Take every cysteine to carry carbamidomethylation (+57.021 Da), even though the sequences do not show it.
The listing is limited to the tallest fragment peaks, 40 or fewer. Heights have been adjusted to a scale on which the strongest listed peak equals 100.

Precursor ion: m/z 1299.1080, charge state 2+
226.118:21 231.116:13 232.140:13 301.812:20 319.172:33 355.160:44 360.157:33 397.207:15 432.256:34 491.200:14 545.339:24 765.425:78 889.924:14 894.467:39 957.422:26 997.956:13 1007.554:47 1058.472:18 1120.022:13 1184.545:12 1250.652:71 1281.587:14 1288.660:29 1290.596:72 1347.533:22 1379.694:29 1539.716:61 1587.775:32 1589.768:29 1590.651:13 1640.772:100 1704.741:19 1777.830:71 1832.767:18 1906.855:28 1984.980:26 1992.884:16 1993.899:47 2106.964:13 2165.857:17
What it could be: {"VMEMLSEHTCEGWLEGYILSGR": "90%"}
PTMs: only the fixed ones
Formula: C112H173N29O36S3
Calculated mass: 2596.1760 Da
Explained intensity: 73%
Cleavages seen: 17 of 21
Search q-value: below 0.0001
From protein: Phosphoketolase (SMACR_06396, A0A8S8ZI62)
Position in protein: 477-498
Species: Sordaria macrospora
Order not shown by the fragments: V1-M2, G12-W13, G16-Y17, G21-R22
Matched peaks:
- 1640.772: y14
- 765.425: y7
- 1290.596: p-NH3^2
- 1250.652: y11
- 1777.830: y15
- 1539.716: y13
- 1993.899: y17
- 1007.554: y9
- 894.467: y8
- 432.256: y4
- 360.157: b3
- 319.172: y3
- 1379.694: y12
- 1906.855: y16
- 957.422: b8
- 545.339: y5
- 1347.533: b11
- 1832.767: b15
- 1058.472: b9
- 491.200: b4
- 1590.651: b13
- 232.140: y2
- 2106.964: y18
- 231.116: b2

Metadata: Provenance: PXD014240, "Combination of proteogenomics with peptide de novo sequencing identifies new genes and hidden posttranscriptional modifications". Species: Sordaria macrospora. The sample: strain: R19027 (wild type); genotype: wild type; genome: PRJNA391581; material: mycelium; time: 7 days; medium: BMM liquid medium; method: trypsin digestion, pH 8. The enzyme used for digestion was trypsin.